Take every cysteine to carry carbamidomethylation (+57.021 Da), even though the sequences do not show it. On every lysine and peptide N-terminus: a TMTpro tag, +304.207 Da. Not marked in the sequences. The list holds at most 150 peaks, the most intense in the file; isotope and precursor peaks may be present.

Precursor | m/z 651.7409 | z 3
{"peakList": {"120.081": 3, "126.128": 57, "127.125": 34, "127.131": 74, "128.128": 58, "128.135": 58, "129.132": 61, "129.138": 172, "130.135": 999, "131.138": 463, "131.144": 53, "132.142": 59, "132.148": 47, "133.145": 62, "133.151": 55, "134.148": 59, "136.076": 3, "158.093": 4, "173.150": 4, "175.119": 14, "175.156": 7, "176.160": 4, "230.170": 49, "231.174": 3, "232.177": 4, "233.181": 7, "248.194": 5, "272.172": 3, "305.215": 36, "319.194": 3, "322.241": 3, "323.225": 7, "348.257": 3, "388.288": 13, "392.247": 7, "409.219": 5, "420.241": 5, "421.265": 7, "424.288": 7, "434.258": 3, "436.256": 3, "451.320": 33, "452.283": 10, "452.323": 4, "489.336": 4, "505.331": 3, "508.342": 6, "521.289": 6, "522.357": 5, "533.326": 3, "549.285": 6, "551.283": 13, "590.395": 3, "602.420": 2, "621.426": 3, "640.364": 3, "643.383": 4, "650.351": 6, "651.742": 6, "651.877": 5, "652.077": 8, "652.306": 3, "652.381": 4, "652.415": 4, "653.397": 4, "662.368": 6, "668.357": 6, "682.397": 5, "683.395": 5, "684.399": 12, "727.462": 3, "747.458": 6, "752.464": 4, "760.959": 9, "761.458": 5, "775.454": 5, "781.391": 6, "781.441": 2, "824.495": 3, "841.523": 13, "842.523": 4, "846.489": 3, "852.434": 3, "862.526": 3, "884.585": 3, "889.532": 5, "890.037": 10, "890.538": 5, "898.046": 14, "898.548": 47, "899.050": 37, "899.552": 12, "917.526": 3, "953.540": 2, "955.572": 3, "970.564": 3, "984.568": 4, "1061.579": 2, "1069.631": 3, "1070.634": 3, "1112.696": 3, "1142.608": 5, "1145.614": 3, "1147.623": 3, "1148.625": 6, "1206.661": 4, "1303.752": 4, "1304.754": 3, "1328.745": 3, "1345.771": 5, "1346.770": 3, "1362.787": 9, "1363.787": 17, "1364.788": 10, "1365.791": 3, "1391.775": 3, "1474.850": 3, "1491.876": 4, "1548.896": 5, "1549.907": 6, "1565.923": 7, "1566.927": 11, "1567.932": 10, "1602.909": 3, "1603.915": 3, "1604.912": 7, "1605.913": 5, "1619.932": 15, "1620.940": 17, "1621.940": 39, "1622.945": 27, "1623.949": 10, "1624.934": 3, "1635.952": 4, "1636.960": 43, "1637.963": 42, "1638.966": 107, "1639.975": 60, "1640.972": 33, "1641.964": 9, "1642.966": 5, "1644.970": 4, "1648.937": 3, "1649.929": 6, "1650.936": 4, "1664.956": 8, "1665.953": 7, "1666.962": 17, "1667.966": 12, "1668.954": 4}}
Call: FKVESFRK
Assignment confidence: fairly high
Formula: C73[13C]21H152N16[15N]6O21
Calculated monoisotopic mass: 1952.2029 Da
Precursor error: -1.0 ppm
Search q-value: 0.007
Measured neutral mass: 1952.201 Da
Residues whose order the peaks leave open: S5-R7
Assignments:
451.32: y1
841.52: y4
421.27: y4++
970.56: y5
1069.63: y6
452.28: b1
884.59: b2
1112.70: b4
590.40: y2-NH3
824.50: y4-NH3
953.54: y5-NH3
424.29: a1
651.74: parent+++
120.08: immonium F
305.22: tag ion
126.13: reporter
127.13: reporter
127.13: reporter
128.13: reporter
128.14: reporter
129.13: reporter
129.14: reporter
130.14: reporter
131.14: reporter
131.14: reporter
132.14: reporter
132.15: reporter
133.15: reporter
133.15: reporter
134.15: reporter
452.32: y1 isotope
652.08: parent+++ isotope
652.42: parent+++ 2nd isotope
842.52: y4 isotope
1070.63: y6 isotope

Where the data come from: Sample: Rattus norvegicus. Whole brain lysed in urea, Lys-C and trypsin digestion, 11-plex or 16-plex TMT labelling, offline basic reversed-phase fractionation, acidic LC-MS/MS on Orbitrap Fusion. Recorded for this sample: material: whole brain. Digestion was done with trypsin. The fragmentation method was HCD, and the measurements were made on Orbitrap Fusion.